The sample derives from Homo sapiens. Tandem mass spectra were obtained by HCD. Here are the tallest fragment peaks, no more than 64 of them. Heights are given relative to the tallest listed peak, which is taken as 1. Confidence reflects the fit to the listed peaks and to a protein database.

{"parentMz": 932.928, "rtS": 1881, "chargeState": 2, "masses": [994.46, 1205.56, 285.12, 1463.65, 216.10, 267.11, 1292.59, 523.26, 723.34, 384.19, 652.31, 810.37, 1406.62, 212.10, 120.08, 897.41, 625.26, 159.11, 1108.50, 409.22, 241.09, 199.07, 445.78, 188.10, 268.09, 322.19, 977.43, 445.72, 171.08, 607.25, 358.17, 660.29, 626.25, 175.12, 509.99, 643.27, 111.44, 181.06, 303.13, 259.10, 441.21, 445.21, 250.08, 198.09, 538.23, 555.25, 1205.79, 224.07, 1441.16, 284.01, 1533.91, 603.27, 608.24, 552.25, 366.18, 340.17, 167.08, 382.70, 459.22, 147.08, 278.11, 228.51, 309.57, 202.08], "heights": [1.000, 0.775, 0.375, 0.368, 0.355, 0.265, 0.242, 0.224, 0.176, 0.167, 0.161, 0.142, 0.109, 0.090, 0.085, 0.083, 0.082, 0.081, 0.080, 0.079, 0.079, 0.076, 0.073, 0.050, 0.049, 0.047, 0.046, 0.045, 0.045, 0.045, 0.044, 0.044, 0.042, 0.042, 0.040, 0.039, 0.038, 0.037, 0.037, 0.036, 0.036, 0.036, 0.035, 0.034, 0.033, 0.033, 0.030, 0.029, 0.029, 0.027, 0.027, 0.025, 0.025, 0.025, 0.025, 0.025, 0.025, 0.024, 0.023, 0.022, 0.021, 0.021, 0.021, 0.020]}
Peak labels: F immonium 120.08, y1 175.12, a2 188.10, b2-18 198.09, b2-17 199.07, int(NS) 202.08, int(PN) 212.10, b2 216.10, int(GNS-18) 241.09, int(GNS) 259.10, b3-18 285.12, b3 303.13, y2 322.19, int(SVGN) 358.17, b4-18 384.19, y3 409.22, b5-18 441.21, b5 459.22, y4 523.26, b6-18 555.25, y11^2 603.27, b7-17 643.27, y5 652.31, b7 660.29, y6 723.34, y7 810.37, y8 897.41, y9-17 977.43, y9 994.46, y10 1108.50, y11 1205.56, y12 1292.59, y13 1406.62, y14 1463.65
Possible peptides:
#1 NTSVGNSPNPSSAENSFR	high
Calculated mass: 1863.8347 Da
Explained intensity: 80%
Cleavages seen: 16 of 17